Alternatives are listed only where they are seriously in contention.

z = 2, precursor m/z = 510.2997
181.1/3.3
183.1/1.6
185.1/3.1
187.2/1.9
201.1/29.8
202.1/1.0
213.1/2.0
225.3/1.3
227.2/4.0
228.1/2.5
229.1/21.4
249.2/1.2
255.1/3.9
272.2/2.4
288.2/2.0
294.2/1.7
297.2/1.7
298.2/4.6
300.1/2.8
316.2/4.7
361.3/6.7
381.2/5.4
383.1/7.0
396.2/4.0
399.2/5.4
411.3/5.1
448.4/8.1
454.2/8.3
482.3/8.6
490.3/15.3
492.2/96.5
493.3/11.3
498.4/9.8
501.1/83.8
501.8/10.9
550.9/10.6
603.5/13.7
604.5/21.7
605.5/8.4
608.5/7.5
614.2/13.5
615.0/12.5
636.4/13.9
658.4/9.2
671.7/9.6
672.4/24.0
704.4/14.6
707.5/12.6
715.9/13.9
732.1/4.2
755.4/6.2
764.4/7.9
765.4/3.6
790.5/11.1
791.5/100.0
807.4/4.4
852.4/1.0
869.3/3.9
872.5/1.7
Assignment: DLSTIEPLK(+4)
Confidence in the match: low, 50%
Other contenders: DISTLEPLK(+4) [low, 50%]
The sequence fits with Ile and with Leu.
Observed mass: 1018.585 Da
Fragment matches (best match): 361.3 is y3, 490.3 is y4, 603.5 is y5, 704.4 is y6, 791.5 is y7, 396.2 is y7^2, 229.1 is b2, 316.2 is b3, 869.3 is b8, 298.2 is b3-H2O, 399.2 is b4-H2O, 201.1 is a2, 288.2 is a3, 501.1 is precursor-H2O^2

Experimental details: In terms of species, the sample is from Homo sapiens. The sample: strain: 293T; material: cell lysate; extract: streptavidin affinity purification. Digestion was done with trypsin. The measurements were made on LTQ Orbitrap Velos. MS2 resolution: low (0.5 m/z tolerance).